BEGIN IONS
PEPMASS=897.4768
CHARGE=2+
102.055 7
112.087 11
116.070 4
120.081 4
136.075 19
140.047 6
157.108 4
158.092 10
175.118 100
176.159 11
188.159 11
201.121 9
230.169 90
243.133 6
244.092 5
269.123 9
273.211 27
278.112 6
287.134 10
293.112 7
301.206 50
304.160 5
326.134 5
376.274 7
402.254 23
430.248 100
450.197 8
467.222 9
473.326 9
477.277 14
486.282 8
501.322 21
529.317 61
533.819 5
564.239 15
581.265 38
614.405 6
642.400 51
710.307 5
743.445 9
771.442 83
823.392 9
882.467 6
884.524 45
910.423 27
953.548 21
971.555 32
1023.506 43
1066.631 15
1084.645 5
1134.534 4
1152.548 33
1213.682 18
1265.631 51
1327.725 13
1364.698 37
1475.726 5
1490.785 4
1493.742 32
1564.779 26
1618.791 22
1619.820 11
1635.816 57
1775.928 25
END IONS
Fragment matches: 175.118: y1 | 304.160: y2 | 467.222: y3 | 581.265: y4 | 710.307: y5 | 823.392: y6 | 910.423: y7 | 1023.506: y8 | 1152.548: y9 | 1265.631: y10 | 1364.698: y11 | 1493.742: y12 | 301.206: b1 | 430.248: b2 | 529.317: b3 | 642.400: b4 | 771.442: b5 | 884.524: b6 | 971.555: b7 | 1084.645: b8 | 1213.682: b9 | 1327.725: b10 | 1490.785: b11 | 1619.820: b12 | 157.108: y1-H2O | 158.092: y1-NH3 | 287.134: y2-NH3 | 450.197: y3-NH3 | 564.239: y4-NH3 | 1134.534: y9-H2O | 1475.726: y12-H2O | 953.548: b7-H2O | 1066.631: b8-H2O | 273.211: a1 | 402.254: a2 | 501.322: a3 | 614.405: a4 | 743.445: a5 | 201.121: int. IS | 243.133: int. LE | 244.092: int. EN | 278.112: int. NY | 293.112: int. YE | 102.055: imm. E | 112.087: imm. R-NH3 | 136.075: imm. Y | 230.169: tag ion
Peptide matches:
1. (tmt)-AEVLEISLENYER	99%
Molecular formula: C76[13C]4H129N18[15N]O27
Precursor error: -1.1 ppm
Matched intensity: 84%
Backbone bonds with an ion: 12 of 12
Protein match: Uncharacterized protein (NEMVEDRAFT_v1g248334, A7T0D2)
Position in protein: 223-235
Neutral mass: 1792.939 Da

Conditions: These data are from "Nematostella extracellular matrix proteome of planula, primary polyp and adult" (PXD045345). Organism: Nematostella vectensis. Recorded for this sample: material: decellularized mesoglea (extracellular matrix). The protein sample was treated with trypsin for digestion. Source instrument: Q Exactive.